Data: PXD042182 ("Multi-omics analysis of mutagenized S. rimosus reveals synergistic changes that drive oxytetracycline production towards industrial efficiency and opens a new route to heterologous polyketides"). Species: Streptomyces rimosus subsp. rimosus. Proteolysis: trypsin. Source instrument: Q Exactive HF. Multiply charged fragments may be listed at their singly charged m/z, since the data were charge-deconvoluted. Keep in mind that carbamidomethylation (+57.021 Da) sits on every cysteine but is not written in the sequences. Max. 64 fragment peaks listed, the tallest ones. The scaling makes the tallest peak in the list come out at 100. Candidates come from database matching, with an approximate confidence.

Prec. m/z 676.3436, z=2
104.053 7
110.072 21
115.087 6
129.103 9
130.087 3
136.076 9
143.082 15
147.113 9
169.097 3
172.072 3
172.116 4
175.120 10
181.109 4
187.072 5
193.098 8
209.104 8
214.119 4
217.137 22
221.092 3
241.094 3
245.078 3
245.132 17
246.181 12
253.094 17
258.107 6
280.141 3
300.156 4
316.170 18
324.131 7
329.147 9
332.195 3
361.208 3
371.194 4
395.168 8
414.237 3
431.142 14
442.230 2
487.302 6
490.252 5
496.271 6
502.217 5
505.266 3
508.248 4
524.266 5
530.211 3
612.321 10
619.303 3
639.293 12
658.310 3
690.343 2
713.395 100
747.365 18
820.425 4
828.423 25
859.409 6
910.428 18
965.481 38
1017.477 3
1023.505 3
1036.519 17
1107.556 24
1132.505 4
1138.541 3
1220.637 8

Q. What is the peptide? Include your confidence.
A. MLAAHDPELQAR
Confidence in the match: 99%

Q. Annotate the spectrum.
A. 175.120 y1 | 487.302 y4 | 713.395 y6 | 828.423 y7 | 965.481 y8 | 1036.519 y9 | 1107.556 y10 | 1220.637 y11 | 245.132 b2 | 316.170 b3 | 524.266 b5 | 639.293 b6 | 217.137 a2 | 496.271 a5 | 115.087 internal-AA-CO | 143.082 internal-AA | 181.109 internal-AH-CO | 209.104 internal-AH | 253.094 internal-HD | 280.141 internal-AAH | 324.131 internal-AHD | 371.194 internal-ELQ | 395.168 internal-AAHD | 442.230 internal-ELQA | 104.053 imm(M) | 110.072 imm(H)

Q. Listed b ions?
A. b2, b3, b5 and b6.

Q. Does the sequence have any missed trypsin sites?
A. It has none.

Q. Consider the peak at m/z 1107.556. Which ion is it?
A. It is y10 at m/z 1107.556: the last 10 residues (AAHDPELQAR), charge 1+.

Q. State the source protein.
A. N5-carboxyaminoimidazole ribonucleotide mutase (purE, A0ABY3Z507), residues 133 to 144.